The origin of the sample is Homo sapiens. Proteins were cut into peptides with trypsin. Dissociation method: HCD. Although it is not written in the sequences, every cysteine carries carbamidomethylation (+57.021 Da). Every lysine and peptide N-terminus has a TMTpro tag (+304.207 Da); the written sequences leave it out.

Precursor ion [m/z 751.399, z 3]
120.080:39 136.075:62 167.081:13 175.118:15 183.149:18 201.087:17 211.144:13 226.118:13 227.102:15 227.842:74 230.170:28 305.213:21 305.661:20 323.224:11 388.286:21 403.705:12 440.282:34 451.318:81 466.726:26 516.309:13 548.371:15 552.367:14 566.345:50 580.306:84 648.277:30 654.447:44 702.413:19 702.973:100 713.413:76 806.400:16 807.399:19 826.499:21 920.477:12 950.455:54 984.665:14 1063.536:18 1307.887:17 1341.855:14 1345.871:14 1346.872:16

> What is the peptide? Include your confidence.
#1 M(ox)GAPESGLAEYLFDK (confident, 99%)

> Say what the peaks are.
451.318 (y1), 566.345 (y2), 713.413 (y3), 826.499 (y4), 580.306 (b3), 806.400 (b5), 950.455 (b7), 1063.536 (b8), 516.309 (b3-CH4SO), 201.087 (internal-AE), 226.118 (internal-GAP), 227.102 (internal-PE), 120.080 (imm F), 136.075 (imm Y), 305.213 (intact tag)

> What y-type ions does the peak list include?
y1, y2, y3 and y4.

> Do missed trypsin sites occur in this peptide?
Zero.

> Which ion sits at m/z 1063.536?
What appears at m/z 1063.536 is b8, namely the first 8 residues (MGAPESGL), charge 1+.

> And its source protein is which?
Ferritin heavy chain (FTH1, P02794), residues 159 to 173.